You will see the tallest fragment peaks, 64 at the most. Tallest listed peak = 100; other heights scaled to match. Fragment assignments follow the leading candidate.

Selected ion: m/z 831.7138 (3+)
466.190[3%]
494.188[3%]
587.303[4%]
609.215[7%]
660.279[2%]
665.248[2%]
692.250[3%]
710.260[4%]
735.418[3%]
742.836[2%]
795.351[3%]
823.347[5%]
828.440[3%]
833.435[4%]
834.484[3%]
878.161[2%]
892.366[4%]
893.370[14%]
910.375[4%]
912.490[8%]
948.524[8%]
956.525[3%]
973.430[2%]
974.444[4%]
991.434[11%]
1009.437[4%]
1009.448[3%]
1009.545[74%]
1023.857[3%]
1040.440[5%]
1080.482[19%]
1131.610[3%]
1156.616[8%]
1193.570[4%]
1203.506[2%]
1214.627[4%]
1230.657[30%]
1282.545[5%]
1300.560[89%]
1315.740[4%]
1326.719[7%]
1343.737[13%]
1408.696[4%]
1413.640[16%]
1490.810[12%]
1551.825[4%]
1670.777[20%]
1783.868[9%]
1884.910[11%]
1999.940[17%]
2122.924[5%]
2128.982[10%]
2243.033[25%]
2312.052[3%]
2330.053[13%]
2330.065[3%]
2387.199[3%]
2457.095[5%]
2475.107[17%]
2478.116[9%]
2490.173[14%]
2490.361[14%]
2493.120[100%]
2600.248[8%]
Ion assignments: 466.19 -> a4 | 494.19 -> b4 | 609.22 -> b5 | 692.25 -> b6-H2O | 710.26 -> b6 | 742.84 -> y11++ | 795.35 -> a7 | 823.35 -> b7 | 892.37 -> b8-H2O | 893.37 -> y6 | 910.38 -> b8 | 991.43 -> b9-H2O | 1009.45 -> b9 | 1040.44 -> y7 | 1080.48 -> b10 | 1193.57 -> b11 | 1203.51 -> y8 | 1282.55 -> y9-H2O | 1300.56 -> y9 | 1413.64 -> y10 | 1670.78 -> y13 | 1783.87 -> y14 | 1884.91 -> y15 | 1999.94 -> y16 | 2128.98 -> y17 | 2243.03 -> y18 | 2312.05 -> y19-H2O | 2330.07 -> y19 | 2493.12 -> p
Best candidate: YSNEDTLSVALPYFW(diox)EHFDK
ID confidence: medium, 80%
Also possible: none
Measured neutral mass: 2492.120 Da

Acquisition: The sample analysed here came from Mus musculus. Conditions of this sample: treatment: proximity-dependent biotinylation of Lima1 interactors; extract: anti-biotin antibody enrichment of biotinylated peptides. Proteolysis: trypsin. The instrument used was timsTOF Pro. These are deconvoluted peaks, so an ion of higher charge, the precursor included, can appear at its 1+ m/z.